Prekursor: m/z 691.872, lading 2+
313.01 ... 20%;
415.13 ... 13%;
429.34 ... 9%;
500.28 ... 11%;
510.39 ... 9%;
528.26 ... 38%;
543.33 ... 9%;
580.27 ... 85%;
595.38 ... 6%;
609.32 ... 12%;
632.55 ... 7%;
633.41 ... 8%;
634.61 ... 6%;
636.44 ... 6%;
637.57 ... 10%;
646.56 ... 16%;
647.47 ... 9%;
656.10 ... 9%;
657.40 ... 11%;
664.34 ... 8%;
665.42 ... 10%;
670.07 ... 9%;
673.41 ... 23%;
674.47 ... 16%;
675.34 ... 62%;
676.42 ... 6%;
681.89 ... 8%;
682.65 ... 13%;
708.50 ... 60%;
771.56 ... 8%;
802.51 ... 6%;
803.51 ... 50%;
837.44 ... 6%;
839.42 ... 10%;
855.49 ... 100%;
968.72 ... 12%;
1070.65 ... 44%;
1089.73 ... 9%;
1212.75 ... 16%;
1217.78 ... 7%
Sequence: AVDEIFKPGLFF, confident
Chemical formula: C69H99N13O17
Theoretical neutral mass: 1381.7282 Da
Backbone bonds with an ion: 7 of 11
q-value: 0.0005
Species: Bacillus subtilis
Neutral mass: 1381.729 Da
Termini: one end was not made by the enzyme
Fragment matches: [(313.01, "y2"), (580.27, "y5"), (708.50, "y6"), (855.49, "y7"), (968.72, "y8"), (1212.75, "y10"), (415.13, "b4"), (528.26, "b5"), (675.34, "b6"), (803.51, "b7"), (1070.65, "b10"), (1217.78, "b11"), (609.32, "b11++"), (837.44, "y7-H2O"), (510.39, "b5-H2O"), (657.40, "b6-H2O"), (500.28, "a5"), (682.65, "precursor-H2O++"), (676.42, "b6 iso1")]

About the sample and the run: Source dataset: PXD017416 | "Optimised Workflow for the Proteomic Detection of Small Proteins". Taxon: Bacillus subtilis subsp. subtilis str. 168. Experimental condition: strain: 168 trp+; material: cells (intracellular proteins); extract: Lys-C digest; method: LTQ Orbitrap Elite, CID. Fragmentation was done with CID. MS2 resolution: low (0.5 m/z tolerance).